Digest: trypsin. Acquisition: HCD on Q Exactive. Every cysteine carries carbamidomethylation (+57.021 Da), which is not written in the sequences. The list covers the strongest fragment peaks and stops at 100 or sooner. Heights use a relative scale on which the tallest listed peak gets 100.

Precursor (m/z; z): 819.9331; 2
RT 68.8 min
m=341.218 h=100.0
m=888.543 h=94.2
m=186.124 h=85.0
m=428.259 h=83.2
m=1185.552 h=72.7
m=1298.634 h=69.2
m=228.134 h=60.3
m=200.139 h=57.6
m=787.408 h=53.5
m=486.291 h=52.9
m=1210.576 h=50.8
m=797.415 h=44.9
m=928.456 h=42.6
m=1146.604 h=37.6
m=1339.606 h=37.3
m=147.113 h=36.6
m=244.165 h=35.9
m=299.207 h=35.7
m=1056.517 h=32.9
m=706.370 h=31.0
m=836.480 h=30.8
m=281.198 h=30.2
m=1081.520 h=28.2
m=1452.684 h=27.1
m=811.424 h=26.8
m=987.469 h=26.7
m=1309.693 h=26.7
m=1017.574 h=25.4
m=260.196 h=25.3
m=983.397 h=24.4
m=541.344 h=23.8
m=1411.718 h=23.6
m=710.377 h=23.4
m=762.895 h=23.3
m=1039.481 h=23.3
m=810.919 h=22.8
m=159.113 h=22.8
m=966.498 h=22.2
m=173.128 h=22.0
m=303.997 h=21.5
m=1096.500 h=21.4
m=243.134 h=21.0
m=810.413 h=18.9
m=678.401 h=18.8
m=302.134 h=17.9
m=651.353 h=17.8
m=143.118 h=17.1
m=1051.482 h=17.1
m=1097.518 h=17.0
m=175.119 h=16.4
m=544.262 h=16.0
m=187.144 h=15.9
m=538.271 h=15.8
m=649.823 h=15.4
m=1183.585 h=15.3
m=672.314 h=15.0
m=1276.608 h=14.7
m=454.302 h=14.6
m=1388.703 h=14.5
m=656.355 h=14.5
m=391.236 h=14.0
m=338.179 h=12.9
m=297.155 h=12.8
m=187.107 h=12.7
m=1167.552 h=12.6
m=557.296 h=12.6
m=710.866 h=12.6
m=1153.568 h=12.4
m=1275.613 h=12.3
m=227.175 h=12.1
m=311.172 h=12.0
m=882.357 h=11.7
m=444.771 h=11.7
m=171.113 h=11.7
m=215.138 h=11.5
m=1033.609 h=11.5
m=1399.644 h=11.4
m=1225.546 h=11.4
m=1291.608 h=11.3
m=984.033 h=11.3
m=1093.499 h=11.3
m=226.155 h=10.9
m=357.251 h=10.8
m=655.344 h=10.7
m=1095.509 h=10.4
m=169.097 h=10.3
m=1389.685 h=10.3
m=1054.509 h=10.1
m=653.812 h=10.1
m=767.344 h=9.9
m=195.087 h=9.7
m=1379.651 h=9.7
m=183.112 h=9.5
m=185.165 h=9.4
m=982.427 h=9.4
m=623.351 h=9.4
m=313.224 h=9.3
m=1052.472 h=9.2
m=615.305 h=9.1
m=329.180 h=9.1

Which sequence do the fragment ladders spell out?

At charge 2+, a precursor m/z of 819.9331 gives a neutral mass of 1637.852 Da.

y ladder, starting at 19.018 for water plus a proton, read from the C-terminus:
y1 147.113: +128.095 = K
y2 260.196: +113.083 = L/I
y4 486.291: +226.095 = a gap that fits E + P (order open)
y5 623.351: +137.060 = H
y6 710.377: +87.026 = S
y7 797.415: +87.038 = S
y8 928.456: +131.041 = M
y9 1056.517: +128.061 = Q
y10 1185.552: +129.035 = E
y11 1298.634: +113.082 = L/I
y12 1411.718: +113.084 = L/I
Whole peptide (MH+) minus the last y ion: 227.14 = a gap that fits A + R, or L/I + N, or Q + V (order open)

The b-ion series, read from the N-terminus, with a start of 1.007 (one proton):
b2 228.134: +227.127 = a gap that fits A + R, or L/I + N, or Q + V (order open)
b3 341.218: +113.084 = L/I
b4 454.302: +113.084 = L/I
b ion 1153.568: +699.266 = a gap that this step does not resolve
b ion 1379.651: +226.083 = a gap that fits E + P (order open)
From: last b ion; to: whole peptide (MH+ - H2O); difference: 241.20 = a gap that fits K + L/I (order open)

Putting the steps together: (227.127 Da)LLEQMSSH(226.083 Da)LK. This is not a full sequence. Leu and Ile weigh the same, so both are written L.

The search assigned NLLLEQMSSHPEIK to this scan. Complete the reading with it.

The gap of 227.127 is NL, calculated 227.127.
The gap of 226.083 is PE, calculated 226.095.
Whole peptide: calculated 1637.845 Da, measured 1637.852.

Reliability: 99%
Assignments: 341.218 b(3) | 1185.552 y(10) | 1298.634 y(11) | 228.134 b(2) | 200.139 a(2) | 486.291 y(4) | 797.415 y(7) | 928.456 y(8) | 147.113 y(1) | 1056.517 y(9) | 706.370 y(12) 2+ | 811.424 precursor-NH3 2+ | 260.196 y(2) | 1411.718 y(12) | 710.377 y(6) | 1039.481 y(9)-NH3 | 810.919 precursor-H2O 2+ | 649.823 y(11) 2+ | 454.302 b(4) | 1167.552 y(10)-H2O | 1153.568 b(10) | 1379.651 b(12) | 623.351 y(5) | 313.224 a(3)